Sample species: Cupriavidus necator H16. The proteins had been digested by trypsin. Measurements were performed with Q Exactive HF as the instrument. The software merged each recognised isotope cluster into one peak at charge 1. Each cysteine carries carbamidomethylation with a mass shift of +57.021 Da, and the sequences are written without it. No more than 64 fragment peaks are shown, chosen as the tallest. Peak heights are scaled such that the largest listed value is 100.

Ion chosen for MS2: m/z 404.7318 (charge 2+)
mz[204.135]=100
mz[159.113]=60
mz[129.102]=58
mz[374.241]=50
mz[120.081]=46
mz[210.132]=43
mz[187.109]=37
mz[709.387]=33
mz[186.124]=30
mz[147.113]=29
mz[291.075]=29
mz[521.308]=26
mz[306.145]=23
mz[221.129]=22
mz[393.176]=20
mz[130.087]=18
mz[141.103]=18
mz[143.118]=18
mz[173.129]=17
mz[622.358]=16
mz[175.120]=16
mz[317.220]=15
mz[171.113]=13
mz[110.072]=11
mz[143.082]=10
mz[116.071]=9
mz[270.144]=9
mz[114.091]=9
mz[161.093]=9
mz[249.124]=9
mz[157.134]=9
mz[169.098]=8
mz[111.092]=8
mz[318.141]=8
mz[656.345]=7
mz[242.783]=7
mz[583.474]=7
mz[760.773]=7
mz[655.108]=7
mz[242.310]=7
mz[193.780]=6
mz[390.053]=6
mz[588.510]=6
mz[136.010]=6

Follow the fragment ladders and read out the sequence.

Precursor (2+) at m/z 404.7318: neutral mass 807.449 Da.

y ladder as read from the C-terminus, with water plus a proton (19.018) as the base:
y1 147.113: +128.095 = K
y2 204.135: +57.022 = G
y3 317.220: +113.085 = L/I
y4 374.241: +57.021 = G
y5 521.308: +147.067 = F
y6 622.358: +101.050 = T
y7 709.387: +87.029 = S
Intact peptide (MH+) less the final y ion: 99.07 = V

VSTFGIGK matches; calculated mass 807.449 Da. The mass differences alone cannot distinguish L from I.

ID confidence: 0.99
Ions assigned: 147.113 y(1) | 204.135 y(2) | 317.220 y(3) | 374.241 y(4) | 521.308 y(5) | 622.358 y(6) | 709.387 y(7) | 187.109 b(2) | 129.102 y(1)-H2O | 130.087 y(1)-NH3 | 186.124 y(2)-H2O | 169.098 b(2)-H2O | 270.144 b(3)-H2O | 159.113 a(2) | 143.118 internal GI-CO | 171.113 internal GI | 221.129 internal TF-CO | 249.124 internal TF | 306.145 internal TFG | 393.176 internal STFG | 120.081 immonium F